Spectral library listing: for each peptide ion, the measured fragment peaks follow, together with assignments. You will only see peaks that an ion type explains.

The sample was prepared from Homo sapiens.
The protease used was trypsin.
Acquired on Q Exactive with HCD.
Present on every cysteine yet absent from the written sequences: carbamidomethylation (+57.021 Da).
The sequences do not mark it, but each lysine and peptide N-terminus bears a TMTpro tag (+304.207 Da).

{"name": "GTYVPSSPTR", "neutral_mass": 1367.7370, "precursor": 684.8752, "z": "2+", "mass_to_charge": [112.087, 136.076, 158.092, 175.119, 254.113, 259.140, 272.124, 305.214, 356.193, 362.236, 373.219, 435.289, 443.224, 460.250, 463.283, 598.351, 626.347, 627.308, 644.336, 697.422, 725.415, 743.404, 906.472, 978.520], "relInt": [26, 20, 23, 99, 20, 18, 11, 17, 100, 29, 51, 11, 25, 23, 37, 29, 91, 63, 86, 28, 99, 24, 19, 11], "ann": ["imm. R-17", "imm. Y", "y(1)-17", "y(1)", "internal-PSS-18", "y(2)-17", "internal-PSS", "whole tag", "y(3)-17", "b(1)", "y(3)", "a(2)", "y(4)-17", "y(4)", "b(2)", "a(3)", "b(3)", "y(6)-17", "y(6)", "a(4)", "b(4)", "y(7)", "y(8)", "b(7)-18"]}
ID confidence: 0.99

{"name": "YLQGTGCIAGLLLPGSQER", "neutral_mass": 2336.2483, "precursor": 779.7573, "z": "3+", "mass_to_charge": [101.071, 155.082, 158.093, 159.077, 171.113, 175.119, 185.129, 218.060, 242.114, 242.150, 284.197, 305.214, 337.167, 370.172, 440.284, 468.278, 499.215, 519.252, 576.274, 581.362, 655.316, 656.300, 673.327, 709.421, 766.443, 768.397, 769.387, 786.411, 867.490, 899.495, 924.512, 1012.580, 1056.548, 1069.601, 1084.543, 1140.639, 1325.686], "relInt": [6, 4, 5, 5, 4, 21, 4, 4, 4, 11, 5, 5, 6, 7, 5, 30, 5, 4, 9, 34, 3, 16, 100, 40, 17, 3, 4, 31, 12, 27, 17, 5, 7, 23, 25, 17, 6], "ann": ["imm. Q", "internal-PG", "y(1)-17", "internal-GT", "internal-GL", "y(1)", "internal-IA", "internal-GC", "internal-PGS", "internal-LQ", "internal-GLL", "whole tag", "y(6)^2", "internal-PGSQ", "a(1)", "b(1)", "internal-PGSQE", "y(4)", "y(5)", "b(2)", "y(6)-18", "y(6)-17", "y(6)", "b(3)", "b(4)", "y(7)-18", "y(7)-17", "y(7)", "b(5)", "y(8)", "b(6)", "y(9)", "a(7)", "y(10)", "b(7)", "y(11)", "b(10)"]}
ID confidence: 0.99

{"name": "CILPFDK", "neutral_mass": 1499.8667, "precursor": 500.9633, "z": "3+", "mass_to_charge": [120.081, 305.215, 358.213, 437.251, 451.320, 465.246, 550.335, 566.347, 578.330, 663.419, 691.414, 713.416, 810.469], "relInt": [8, 15, 10, 17, 31, 100, 21, 23, 45, 4, 10, 15, 11], "ann": ["imm. F", "whole tag", "internal-LPF", "a(1)", "y(1)", "b(1)", "a(2)", "y(2)", "b(2)", "a(3)", "b(3)", "y(3)", "y(4)"]}
ID confidence: 0.99

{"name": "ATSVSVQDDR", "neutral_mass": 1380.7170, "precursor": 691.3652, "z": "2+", "mass_to_charge": [101.071, 112.087, 158.092, 159.113, 175.119, 187.108, 228.134, 244.092, 272.135, 273.119, 290.145, 305.214, 348.256, 359.119, 376.251, 388.146, 405.173, 477.299, 516.204, 533.232, 546.321, 564.331, 632.299, 635.405, 645.387, 663.400, 719.331, 732.420, 750.431, 818.398, 831.487, 849.501, 905.431, 1006.478, 1092.588], "relInt": [5, 8, 15, 4, 87, 6, 3, 4, 3, 10, 100, 8, 8, 3, 18, 5, 5, 8, 5, 5, 5, 15, 4, 4, 3, 12, 6, 9, 16, 4, 4, 4, 7, 10, 5], "ann": ["imm. Q", "imm. R-17", "y(1)-17", "internal-SV-28", "y(1)", "internal-SV", "internal-VQ", "internal-QD", "y(2)-18", "y(2)-17", "y(2)", "whole tag", "a(1)", "internal-QDD", "b(1)", "y(3)-17", "y(3)", "b(2)", "y(4)-17", "y(4)", "b(3)-18", "b(3)", "y(5)", "a(4)", "b(4)-18", "b(4)", "y(6)", "b(5)-18", "b(5)", "y(7)", "b(6)-18", "b(6)", "y(8)", "y(9)", "b(8)"]}
ID confidence: 0.99

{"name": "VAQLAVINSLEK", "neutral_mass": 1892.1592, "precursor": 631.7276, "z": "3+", "mass_to_charge": [101.071, 102.055, 157.134, 173.129, 174.087, 183.113, 184.072, 185.129, 185.165, 200.103, 201.124, 202.082, 213.160, 228.135, 297.156, 305.214, 315.166, 376.288, 404.283, 451.320, 475.320, 562.353, 575.384, 580.363, 603.379, 688.469, 693.448, 716.463, 759.504, 780.479, 787.500, 858.575, 877.498, 886.569, 894.523, 1007.609], "relInt": [6, 3, 6, 5, 3, 3, 3, 2, 5, 3, 2, 8, 3, 5, 7, 12, 5, 6, 24, 43, 23, 8, 4, 41, 100, 4, 11, 35, 3, 10, 63, 2, 3, 22, 10, 3], "ann": ["imm. Q", "imm. E", "internal-LA-28", "internal-SL-28", "internal-NS-28", "internal-SL-18", "internal-NS-18", "internal-LA", "internal-VI-28", "internal-AQ", "internal-SL", "internal-NS", "internal-VI", "internal-IN", "internal-INS-18", "whole tag", "internal-INS", "a(1)", "b(1)", "y(1)", "b(2)", "y(2)-18", "a(3)", "y(2)", "b(3)", "a(4)", "y(3)", "b(4)", "a(5)", "y(4)", "b(5)", "a(6)", "y(5)-17", "b(6)", "y(5)", "y(6)"]}
ID confidence: 0.99

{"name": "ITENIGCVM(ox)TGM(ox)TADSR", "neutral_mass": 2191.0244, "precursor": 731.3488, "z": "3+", "mass_to_charge": [102.055, 112.087, 158.092, 175.119, 218.059, 226.082, 232.111, 244.093, 245.124, 247.111, 249.090, 260.106, 262.151, 305.214, 317.127, 377.178, 390.303, 418.298, 448.215, 501.335, 519.346, 532.237, 549.263, 620.394, 630.378, 632.300, 648.388, 689.321, 734.436, 744.421, 753.319, 762.431, 790.368, 847.520, 854.367, 875.514, 932.537, 937.404, 1001.405, 1036.473, 1064.572, 1092.566, 1253.522], "relInt": [6, 3, 5, 11, 9, 4, 8, 3, 6, 3, 4, 3, 82, 9, 3, 6, 12, 42, 10, 7, 20, 3, 11, 5, 4, 5, 38, 25, 11, 4, 9, 100, 28, 7, 12, 15, 18, 17, 4, 6, 5, 7, 5], "ann": ["imm. E", "imm. R-17", "y(1)-17", "y(1)", "internal-GC", "internal-EN-18", "internal-CV-28", "internal-EN", "y(2)-17", "internal-VM(ox)", "internal-M(ox)T", "internal-CV", "y(2)", "whole tag", "internal-GCV", "y(3)", "a(1)", "b(1)", "y(4)", "b(2)-18", "b(2)", "y(5)-17", "y(5)", "a(3)", "b(3)-18", "y(6)-64", "b(3)", "y(7)-64", "a(4)", "b(4)-18", "y(7)", "b(4)", "y(8)-64", "a(5)", "y(8)", "b(5)", "b(6)", "y(9)-64", "y(9)", "y(10)-64", "a(7)", "b(7)", "y(12)-64"]}
ID confidence: 0.99